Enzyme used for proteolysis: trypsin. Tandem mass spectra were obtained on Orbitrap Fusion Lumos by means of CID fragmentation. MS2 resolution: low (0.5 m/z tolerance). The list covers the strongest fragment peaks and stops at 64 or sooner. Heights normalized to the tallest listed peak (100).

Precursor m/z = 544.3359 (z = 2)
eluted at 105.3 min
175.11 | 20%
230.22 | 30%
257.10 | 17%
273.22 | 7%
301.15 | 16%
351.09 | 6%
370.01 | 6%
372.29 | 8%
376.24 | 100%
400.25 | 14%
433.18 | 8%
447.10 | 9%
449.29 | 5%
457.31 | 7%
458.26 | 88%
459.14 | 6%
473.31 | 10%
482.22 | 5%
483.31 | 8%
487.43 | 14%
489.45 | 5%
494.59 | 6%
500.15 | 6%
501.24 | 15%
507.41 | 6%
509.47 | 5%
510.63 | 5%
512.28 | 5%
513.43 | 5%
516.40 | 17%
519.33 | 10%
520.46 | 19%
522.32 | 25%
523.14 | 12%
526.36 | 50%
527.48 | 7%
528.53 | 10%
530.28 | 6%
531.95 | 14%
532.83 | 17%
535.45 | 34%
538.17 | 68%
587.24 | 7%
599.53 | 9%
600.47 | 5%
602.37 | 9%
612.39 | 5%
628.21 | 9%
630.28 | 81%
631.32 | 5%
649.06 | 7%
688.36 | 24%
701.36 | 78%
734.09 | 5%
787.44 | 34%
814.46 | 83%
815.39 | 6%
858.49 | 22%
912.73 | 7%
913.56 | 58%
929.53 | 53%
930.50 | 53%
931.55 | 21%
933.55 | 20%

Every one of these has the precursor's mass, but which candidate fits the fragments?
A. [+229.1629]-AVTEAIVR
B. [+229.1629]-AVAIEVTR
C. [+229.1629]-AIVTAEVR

Best fit: A
Ion types: b and y; matched: 12 for A, 6 for B and 6 for C.

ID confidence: 99%
Fragment matches:
mz,ion
175.11,y1
257.10,y2-NH3
273.22,a1
301.15,b1
372.29,a2
400.25,b2
458.26,y4
459.14,y4 13C
473.31,a3
483.31,b3-H2O
501.24,b3
535.45,precursor-H2O^2
587.24,y5
602.37,a4
612.39,b4-H2O
630.28,b4
631.32,b4 13C
688.36,y6
701.36,b5
787.44,y7
814.46,b6
815.39,b6 13C
913.56,b7